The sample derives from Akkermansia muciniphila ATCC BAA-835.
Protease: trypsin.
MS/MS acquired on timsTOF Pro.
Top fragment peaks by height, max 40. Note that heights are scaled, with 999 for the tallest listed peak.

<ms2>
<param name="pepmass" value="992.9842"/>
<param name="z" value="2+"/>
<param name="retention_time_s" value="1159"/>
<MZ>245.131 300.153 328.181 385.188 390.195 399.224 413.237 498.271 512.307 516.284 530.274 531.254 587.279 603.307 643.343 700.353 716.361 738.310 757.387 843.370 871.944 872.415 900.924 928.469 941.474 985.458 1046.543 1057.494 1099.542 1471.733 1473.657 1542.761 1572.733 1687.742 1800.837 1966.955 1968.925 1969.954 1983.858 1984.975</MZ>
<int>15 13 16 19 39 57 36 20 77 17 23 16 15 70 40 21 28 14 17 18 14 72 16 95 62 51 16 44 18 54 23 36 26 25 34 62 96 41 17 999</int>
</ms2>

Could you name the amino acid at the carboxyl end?
Lysine, i.e. K.

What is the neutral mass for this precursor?
Applying (m/z − 1.00728) × 2 yields 1983.954 Da.

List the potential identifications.
IALDVMGGDNAPDINVDGAK
Confidence in the match: 99%

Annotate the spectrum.
300.153 is int(ALD), 390.195 is y4, 399.224 is int(ALDV), 413.237 is b4, 512.307 is b5, 603.307 is y6, 643.343 is b6, 757.387 is b8, 872.415 is b9, 900.924 is y18++, 928.469 is y9, 1057.494 is b11, 1473.657 is y15, 1572.733 is y16, 1687.742 is y17, 1800.837 is y18

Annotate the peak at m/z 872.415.
mz=872.415; ion=b9; description=the first 9 residues (IALDVMGGD), charge 1+

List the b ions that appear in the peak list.
b4, b5, b6, b8, b9 and b11.

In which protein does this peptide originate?
Phosphate acyltransferase (plsX, B2UMF9), residues 3 to 22.